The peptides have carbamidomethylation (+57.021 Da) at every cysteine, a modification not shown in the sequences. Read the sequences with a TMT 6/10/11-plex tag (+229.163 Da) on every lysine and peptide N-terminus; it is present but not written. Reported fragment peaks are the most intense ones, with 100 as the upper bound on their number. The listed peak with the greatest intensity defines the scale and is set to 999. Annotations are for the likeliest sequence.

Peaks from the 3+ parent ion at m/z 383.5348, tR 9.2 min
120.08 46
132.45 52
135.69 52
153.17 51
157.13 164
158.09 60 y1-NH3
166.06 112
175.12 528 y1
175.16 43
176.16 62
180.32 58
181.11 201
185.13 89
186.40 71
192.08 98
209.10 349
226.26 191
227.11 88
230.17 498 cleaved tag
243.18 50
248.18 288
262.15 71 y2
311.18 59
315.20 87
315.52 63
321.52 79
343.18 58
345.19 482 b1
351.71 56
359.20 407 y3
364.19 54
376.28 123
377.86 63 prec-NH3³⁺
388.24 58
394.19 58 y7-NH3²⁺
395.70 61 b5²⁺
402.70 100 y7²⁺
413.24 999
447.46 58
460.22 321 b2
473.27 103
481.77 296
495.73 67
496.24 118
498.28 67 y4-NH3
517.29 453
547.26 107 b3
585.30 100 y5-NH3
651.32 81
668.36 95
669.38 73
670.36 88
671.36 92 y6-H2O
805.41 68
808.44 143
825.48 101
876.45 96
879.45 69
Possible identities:
* DDSSRPSR, strong
Modifications: only the fixed ones; Calculated mass: 1147.5785 Da; Error: +3.6 ppm; Explained intensity: 35%; Cleavages seen: 6 of 7; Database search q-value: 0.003; Taxon: Homo sapiens; Measured neutral mass: 1147.583 Da; Order not shown by the fragments: S4-R5

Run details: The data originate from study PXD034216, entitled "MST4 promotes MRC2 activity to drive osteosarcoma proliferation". The biological source of the sample is Homo sapiens. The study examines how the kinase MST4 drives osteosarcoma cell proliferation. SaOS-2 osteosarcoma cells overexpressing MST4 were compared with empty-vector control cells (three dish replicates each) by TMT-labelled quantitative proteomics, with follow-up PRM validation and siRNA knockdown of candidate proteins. Conditions of this sample: strain: SaOS-2; material: osteosarcoma cells; tmt mix: MST4 overexpression and empty vector control, three replicates each. Proteolytic enzyme: trypsin. Instrument = Orbitrap Fusion; fragmentation = HCD.